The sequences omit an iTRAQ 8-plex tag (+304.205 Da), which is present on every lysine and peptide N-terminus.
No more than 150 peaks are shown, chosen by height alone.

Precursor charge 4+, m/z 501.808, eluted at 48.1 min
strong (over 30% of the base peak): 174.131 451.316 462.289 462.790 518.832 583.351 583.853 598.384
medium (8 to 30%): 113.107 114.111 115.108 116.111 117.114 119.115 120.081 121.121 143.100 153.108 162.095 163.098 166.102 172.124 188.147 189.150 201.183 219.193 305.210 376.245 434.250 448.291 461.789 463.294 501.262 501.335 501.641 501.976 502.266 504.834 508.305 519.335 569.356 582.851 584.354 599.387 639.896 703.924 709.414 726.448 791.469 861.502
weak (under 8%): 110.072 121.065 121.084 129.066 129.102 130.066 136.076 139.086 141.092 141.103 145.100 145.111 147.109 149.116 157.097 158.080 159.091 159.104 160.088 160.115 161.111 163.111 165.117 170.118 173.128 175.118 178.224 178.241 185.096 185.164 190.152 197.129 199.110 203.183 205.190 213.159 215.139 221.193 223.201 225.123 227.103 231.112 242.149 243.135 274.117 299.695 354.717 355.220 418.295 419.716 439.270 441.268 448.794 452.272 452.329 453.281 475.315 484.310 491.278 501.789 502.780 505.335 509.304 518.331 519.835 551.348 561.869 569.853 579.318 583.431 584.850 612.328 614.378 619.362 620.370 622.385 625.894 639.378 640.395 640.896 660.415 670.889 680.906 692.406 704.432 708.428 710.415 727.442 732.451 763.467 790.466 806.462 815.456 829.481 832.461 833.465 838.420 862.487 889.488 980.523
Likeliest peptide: EGKIEIQFK (confidence 0.99)
Modified residues: only the fixed ones; Bond coverage: 8 of 8; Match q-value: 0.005; Protein's organism: Bos taurus; Residues whose order the peaks leave open: none
Labelled peaks: 113.107: reporter; 114.111: reporter; 115.108: reporter; 116.111: reporter; 117.114: reporter; 119.115: reporter; 121.121: reporter; 215.139: int(IE-CO); 225.123: int(IE-H2O); 242.149: int(IQ); 243.135: int(IE); 299.695: y2++; 305.210: whole tag; 434.250: b1; 451.316: y1; 453.281: b3-H2O++; 462.289: b3++; 462.790: b3++ iso1; 463.294: b3++ iso2; 491.278: b2; 518.832: b4++; 519.335: b4++ iso1; 519.835: b4++ iso2; 583.351: b5++; 583.853: b5++ iso1; 584.354: b5++ iso2; 598.384: y2; 599.387: y2 iso1; 639.896: b6++; 640.395: b6++ iso1; 640.896: b6++ iso2; 703.924: b7++; 704.432: b7++ iso1; 708.428: y3-H2O; 709.414: y3-NH3; 710.415: y3-NH3 iso1; 726.448: y3; 732.451: int(GKIE)

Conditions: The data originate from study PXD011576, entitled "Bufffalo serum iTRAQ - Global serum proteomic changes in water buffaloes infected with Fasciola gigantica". The specimen is from Bos taurus. The proteins underwent trypsin digestion. MS instrument: LTQ Orbitrap | fragmentation: HCD.